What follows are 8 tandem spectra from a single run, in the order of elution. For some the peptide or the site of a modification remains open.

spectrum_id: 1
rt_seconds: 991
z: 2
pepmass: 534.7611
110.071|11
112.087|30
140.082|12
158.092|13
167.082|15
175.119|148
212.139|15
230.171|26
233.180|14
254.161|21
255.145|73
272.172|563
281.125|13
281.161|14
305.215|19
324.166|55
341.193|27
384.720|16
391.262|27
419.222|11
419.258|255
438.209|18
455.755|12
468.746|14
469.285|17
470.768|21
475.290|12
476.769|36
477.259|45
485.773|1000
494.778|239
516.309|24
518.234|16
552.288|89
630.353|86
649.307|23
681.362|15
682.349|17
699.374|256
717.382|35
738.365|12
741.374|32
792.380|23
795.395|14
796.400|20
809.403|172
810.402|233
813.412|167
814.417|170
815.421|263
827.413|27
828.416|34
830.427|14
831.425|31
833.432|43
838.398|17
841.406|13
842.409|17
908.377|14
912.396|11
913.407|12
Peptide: (tmtpro)-NPGGS(ph)PR - high
Precursor mass error: -0.9 ppm
Backbone bonds with an ion: 5 of 6
Order not shown by the fragments: none
Assignments:
p-H3PO4²⁺ 485.773
y2 272.172
b5-H3PO4 699.374
b1 419.258
y1 175.119
y6-H3PO4 552.288
b4 630.353
y2-NH3 255.145
imm(R-NH3) 112.087
a1 391.262
y3-H3PO4 341.193
b2 516.309
y2-H2O 254.161
tag ion 305.215
y1-NH3 158.092

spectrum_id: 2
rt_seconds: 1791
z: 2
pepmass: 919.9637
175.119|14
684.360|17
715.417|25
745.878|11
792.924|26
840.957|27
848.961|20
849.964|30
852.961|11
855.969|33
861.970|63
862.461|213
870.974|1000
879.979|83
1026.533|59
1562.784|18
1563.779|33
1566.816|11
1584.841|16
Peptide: (tmtpro)-S(ph)AGGRPGSGPQLGTGR - low
Assignments:
p-H3PO4²⁺ 870.974
y11 1026.533
b5-H3PO4 715.417
y15²⁺ 684.360
y1 175.119
b15-H3PO4 1566.816

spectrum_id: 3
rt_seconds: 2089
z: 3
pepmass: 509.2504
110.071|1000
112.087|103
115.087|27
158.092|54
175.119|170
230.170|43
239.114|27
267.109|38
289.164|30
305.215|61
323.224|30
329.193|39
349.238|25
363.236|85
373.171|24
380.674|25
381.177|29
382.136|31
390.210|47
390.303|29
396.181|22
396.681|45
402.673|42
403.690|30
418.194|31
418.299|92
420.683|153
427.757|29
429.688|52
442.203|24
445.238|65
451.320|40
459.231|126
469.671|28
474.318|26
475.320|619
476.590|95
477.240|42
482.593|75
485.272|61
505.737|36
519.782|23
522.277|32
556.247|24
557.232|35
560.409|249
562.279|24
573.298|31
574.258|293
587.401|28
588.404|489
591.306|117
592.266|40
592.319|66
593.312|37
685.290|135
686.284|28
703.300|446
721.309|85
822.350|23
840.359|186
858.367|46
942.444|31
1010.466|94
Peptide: (tmtpro)-LGIHEDS(ph)TNR - high
Precursor mass error: +2.3 ppm
Backbone bonds with an ion: 9 of 9
Order not shown by the fragments: none
Assignments:
imm(H) 110.071
b2 475.320
b3 588.404
y6-H3PO4 703.300
y5-H3PO4 574.258
a3 560.409
y7-H3PO4 840.359
y1 175.119
y7-H3PO4²⁺ 420.683
y4-H3PO4 459.231
imm(R-NH3) 112.087
p-H3PO4³⁺ 476.590
y9-H3PO4 1010.466
b1 418.299
b4²⁺ 363.236
tag ion 305.215
b6²⁺ 485.272
y1-NH3 158.092
y3 390.210
internal HE 267.109
y9-H3PO4²⁺ 505.737
internal HED 382.136
y2 289.164
b5²⁺ 427.757
a1 390.303
y7²⁺ 469.671
internal HE-CO 239.114
b7-H3PO4²⁺ 519.782

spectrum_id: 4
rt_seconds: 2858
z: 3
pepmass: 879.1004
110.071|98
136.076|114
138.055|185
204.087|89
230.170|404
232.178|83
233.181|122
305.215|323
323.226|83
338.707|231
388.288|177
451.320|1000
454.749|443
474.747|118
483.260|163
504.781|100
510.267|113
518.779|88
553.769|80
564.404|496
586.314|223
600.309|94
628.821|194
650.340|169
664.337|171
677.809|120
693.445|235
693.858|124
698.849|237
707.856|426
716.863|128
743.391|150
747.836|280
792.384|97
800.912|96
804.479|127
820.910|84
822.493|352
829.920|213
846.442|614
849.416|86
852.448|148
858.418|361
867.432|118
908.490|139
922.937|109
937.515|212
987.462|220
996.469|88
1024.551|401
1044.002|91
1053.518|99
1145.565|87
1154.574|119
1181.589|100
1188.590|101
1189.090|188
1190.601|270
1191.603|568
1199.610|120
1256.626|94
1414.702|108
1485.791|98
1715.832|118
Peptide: (tmtpro)-SQRYS(ph)GAYGASVSDEELK(tmtpro) - fairly high
Precursor mass error: -1.1 ppm
Backbone bonds with an ion: 8 of 17
Order not shown by the fragments: S1-R3, Y4-G9, A10-V12
Assignments:
y1 451.320
p-H3PO4³⁺ 846.442
y2 564.404
b5-H3PO4²⁺ 454.749
b11-H3PO4²⁺ 707.856
y6 1024.551
b14-H3PO4²⁺ 858.418
y4 822.493
tag ion 305.215
b11-H2O²⁺ 747.836
y3 693.445
b3²⁺ 338.707
b16-H3PO4²⁺ 987.462
y5 937.515
b9-H3PO4²⁺ 628.821
b10-H3PO4²⁺ 664.337
b6-H3PO4²⁺ 483.260
b5-H3PO4 908.490
y4-H2O 804.479
b8-H3PO4 1199.610
b9²⁺ 677.809
b14-H3PO4 1715.832
imm(Y) 136.076
b15-H3PO4²⁺ 922.937
b11-H3PO4 1414.702
b13-H3PO4²⁺ 800.912
b8-H3PO4²⁺ 600.309
b9-H3PO4 1256.626
b17-H3PO4²⁺ 1044.002
b7-H3PO4²⁺ 518.779

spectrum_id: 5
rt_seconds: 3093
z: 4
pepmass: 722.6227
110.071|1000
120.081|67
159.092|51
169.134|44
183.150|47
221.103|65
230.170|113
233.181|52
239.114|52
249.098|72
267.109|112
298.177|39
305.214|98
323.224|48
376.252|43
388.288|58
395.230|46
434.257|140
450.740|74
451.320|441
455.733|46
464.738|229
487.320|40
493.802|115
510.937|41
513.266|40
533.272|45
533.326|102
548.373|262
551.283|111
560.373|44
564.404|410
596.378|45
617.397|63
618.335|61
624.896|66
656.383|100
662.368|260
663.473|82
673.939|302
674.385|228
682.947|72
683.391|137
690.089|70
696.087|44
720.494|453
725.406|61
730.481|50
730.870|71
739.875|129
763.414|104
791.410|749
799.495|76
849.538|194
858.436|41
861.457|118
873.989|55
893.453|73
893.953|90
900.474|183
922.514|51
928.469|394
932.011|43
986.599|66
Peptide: (tmtpro)-EVEEHPPLSS(ph)SPVEHEGVLK(tmtpro) - low; alternatively (tmtpro)-EVEEHPPLS(ph)SSPVEHEGVLK(tmtpro) - very low; alternatively (tmtpro)-EVEEHPPLSSS(ph)PVEHEGVLK(tmtpro) - very low
The doubt is over which residue is modified.
Assignments for the first candidate:
imm(H) 110.071
b4 791.410
y4 720.494
y1 451.320
y2 564.404
b5 928.469
b3 662.368
b5²⁺ 464.738
y5 849.538
a5 900.474
b1 434.257
b11-H3PO4²⁺ 739.875
y6²⁺ 493.802
internal EH 267.109
a4 763.414
b2 533.326
y9²⁺ 656.383
tag ion 305.214
y3 663.473
internal EH-H2O 249.098
y6 986.599
b8²⁺ 618.335
internal EH-CO 239.114
internal PPLS 395.230
b5-H2O²⁺ 455.733
b6²⁺ 513.266
internal PLS 298.177

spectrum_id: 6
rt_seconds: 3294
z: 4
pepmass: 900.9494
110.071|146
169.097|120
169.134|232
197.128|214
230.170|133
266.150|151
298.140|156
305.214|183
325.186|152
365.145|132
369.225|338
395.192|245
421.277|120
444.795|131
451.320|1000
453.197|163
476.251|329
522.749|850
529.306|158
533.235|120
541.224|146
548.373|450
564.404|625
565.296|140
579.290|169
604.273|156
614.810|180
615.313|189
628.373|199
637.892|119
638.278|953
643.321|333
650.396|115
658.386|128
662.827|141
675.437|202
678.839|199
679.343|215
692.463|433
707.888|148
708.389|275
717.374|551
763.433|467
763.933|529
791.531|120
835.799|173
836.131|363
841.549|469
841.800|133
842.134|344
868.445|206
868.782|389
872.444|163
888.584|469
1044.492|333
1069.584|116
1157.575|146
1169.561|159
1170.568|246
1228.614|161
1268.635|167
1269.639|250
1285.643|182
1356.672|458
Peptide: (tmtpro)-SHVEDGDIAGAPASS(ph)PEAPPAEQDPVQLK(tmtpro) - medium; alternatively (tmtpro)-SHVEDGDIAGAPAS(ph)SPEAPPAEQDPVQLK(tmtpro) - very low
The doubt is over which residue is modified.
Assignments for the first candidate:
y1 451.320
internal PPAEQD 638.278
b7²⁺ 522.749
y2 564.404
y11²⁺ 13C 763.933
y5 888.584
y11²⁺ 763.433
b11 1356.672
y3 692.463
b10²⁺ 643.321
b7 1044.492
internal PEAP 395.192
internal PV-CO 169.134
b11²⁺ 13C 679.343
internal PV 197.128
y3-NH3 675.437
b3 628.373
b11²⁺ 678.839
b9²⁺ 13C 615.313
tag ion 305.214
b10 1285.643
b9²⁺ 614.810
b8²⁺ 579.290
b5 872.444
b9 1228.614
b2 529.306
internal PEA 298.140
internal PVQ 325.186
internal APP 266.150
imm(H) 110.071
internal PAEQD 541.224
b8 1157.575
y5²⁺ 444.795
internal AP 169.097
y4 791.531

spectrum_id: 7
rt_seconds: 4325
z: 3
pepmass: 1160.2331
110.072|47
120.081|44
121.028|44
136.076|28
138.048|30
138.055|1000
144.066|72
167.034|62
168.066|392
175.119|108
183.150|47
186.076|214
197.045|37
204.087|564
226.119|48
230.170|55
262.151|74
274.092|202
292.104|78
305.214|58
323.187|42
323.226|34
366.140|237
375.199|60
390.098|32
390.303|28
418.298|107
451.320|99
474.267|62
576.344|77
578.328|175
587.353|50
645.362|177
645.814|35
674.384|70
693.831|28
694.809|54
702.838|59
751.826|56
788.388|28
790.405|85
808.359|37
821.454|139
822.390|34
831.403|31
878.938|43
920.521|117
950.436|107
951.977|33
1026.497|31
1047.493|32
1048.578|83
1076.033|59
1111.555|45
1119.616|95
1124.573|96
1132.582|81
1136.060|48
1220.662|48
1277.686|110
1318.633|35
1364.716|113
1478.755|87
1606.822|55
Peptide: (tmtpro)-RDS(ph)PASTSSDNLGSLQNSGTAQVFSLVAER - fairly high
Precursor mass error: +2.2 ppm
Backbone bonds with an ion: 17 of 29
Order not shown by the fragments: R1-D2, S3-D10, L12-L15, A28-E29
Assignments:
b3-H3PO4 645.362
y7 821.454
y8 920.521
y13 1364.716
y12 1277.686
y1 175.119
y10 1119.616
y14 1478.755
y9 1048.578
b2 576.344
y6 674.384
y4 474.267
y3 375.199
b11-H3PO4²⁺ 702.838
tag ion 305.214
b11²⁺ 751.826
y15 1606.822
b10²⁺ 694.809
y5 587.353
y11 1220.662
imm(F) 120.081
b3-H3PO4²⁺ 323.187
b10-H3PO4²⁺ 645.814
b4-H2O 822.390
b16-H3PO4²⁺ 951.977
b14-H3PO4²⁺ 831.403

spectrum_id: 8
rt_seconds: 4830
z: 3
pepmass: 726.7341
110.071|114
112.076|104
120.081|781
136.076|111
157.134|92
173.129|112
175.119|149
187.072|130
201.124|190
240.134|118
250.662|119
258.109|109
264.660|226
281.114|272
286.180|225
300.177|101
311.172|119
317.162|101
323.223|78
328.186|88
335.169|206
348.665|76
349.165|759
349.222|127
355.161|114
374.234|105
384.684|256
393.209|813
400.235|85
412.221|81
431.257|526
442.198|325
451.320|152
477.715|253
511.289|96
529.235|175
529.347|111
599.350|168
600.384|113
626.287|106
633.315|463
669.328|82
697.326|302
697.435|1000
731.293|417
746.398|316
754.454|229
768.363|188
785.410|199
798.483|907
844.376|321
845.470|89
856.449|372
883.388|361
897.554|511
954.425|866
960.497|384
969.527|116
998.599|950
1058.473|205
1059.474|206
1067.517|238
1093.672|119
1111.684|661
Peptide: (tmtpro)-GS(ph)PAADAILTVTPAAAVLR - high
Precursor mass error: +1.1 ppm
Backbone bonds with an ion: 14 of 18
Order not shown by the fragments: G1-S2, A15-L18
Assignments:
y7 697.435
y10 998.599
y8 798.483
b7 954.425
y11 1111.684
b2-H3PO4 431.257
y9 897.554
b7-H3PO4 856.449
b6 883.388
b4 697.326
b8 1067.517
b6-H3PO4 785.410
internal TV 201.124
b5 768.363
b2 529.235
b4-H3PO4 599.350
y1 175.119
internal AD 187.072
y7²⁺ 349.222
y11-H2O 1093.672
internal PAAA 311.172
internal PAA 240.134
b8-H3PO4 969.527
internal PAAD 355.161
y6 600.384
internal TV-CO 173.129
y5 529.347
internal AAD 258.109
b3 626.287
a4 669.328

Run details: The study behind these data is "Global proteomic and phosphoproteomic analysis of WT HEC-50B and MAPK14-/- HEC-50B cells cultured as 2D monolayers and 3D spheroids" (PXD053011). The specimen is from Homo sapiens. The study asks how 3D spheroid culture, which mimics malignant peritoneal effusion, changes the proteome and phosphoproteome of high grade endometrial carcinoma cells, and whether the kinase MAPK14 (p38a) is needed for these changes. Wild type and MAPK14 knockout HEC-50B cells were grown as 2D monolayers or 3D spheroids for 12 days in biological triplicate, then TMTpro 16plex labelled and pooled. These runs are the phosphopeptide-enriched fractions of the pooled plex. Conditions of this sample: strain: HEC-50B; material: cells; time: 12 days culture; extract: phosphopeptides (Fe-NTA enrichment); mixed conditions: wild type and MAPK14 knockout, 2D monolayer and 3D spheroid; fraction: 4. Proteolysis: trypsin. The measurements used Orbitrap Exploris 480 as the mass spectrometer and HCD for fragmentation.